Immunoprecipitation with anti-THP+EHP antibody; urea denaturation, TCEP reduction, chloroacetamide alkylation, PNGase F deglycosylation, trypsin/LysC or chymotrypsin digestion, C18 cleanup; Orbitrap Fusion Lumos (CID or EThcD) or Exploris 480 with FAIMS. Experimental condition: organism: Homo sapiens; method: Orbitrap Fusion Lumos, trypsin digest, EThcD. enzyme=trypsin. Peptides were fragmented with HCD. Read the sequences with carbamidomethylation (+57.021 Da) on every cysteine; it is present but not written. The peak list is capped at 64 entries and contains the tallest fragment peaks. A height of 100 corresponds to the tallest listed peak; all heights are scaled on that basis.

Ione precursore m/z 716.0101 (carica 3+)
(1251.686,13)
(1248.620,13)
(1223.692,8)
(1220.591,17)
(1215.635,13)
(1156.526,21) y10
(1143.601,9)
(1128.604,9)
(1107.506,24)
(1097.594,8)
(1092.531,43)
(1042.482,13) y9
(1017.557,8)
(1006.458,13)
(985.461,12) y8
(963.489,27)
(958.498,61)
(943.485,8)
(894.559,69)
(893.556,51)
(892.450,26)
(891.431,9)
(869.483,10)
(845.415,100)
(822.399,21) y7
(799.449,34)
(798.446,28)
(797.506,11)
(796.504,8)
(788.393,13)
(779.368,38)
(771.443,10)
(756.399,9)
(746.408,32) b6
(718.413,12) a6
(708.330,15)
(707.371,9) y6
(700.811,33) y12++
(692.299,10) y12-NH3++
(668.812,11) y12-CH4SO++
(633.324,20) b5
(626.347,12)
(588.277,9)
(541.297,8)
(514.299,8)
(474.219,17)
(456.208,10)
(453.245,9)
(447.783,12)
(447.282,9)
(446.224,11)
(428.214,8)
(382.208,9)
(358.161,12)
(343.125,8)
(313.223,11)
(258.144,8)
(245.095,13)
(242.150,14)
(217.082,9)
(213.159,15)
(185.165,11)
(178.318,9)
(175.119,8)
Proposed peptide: FKDEIIPM[+15.9949]NGYDENGFLK
Estimated probability: 0.90
Mods: oxidation on M8
Chemical formula: C97H144N22O31S
Calculated mass: 2145.0089 Da
Bonds covered: 7 of 17
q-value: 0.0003
Precursor neutral mass: 2145.008 Da
Order taken from the database: F1-I5, P7-M8, E13-K18
Apparently also in the isolation window: LAGVEAIAAEGFER [z=2] - 175.119: y1 | 242.150: b3 | 541.297: b6 | 708.330: y6 | 779.368: y7 | 892.450: y8 | 963.489: y9 | 1092.531: y10 | 1248.620: y12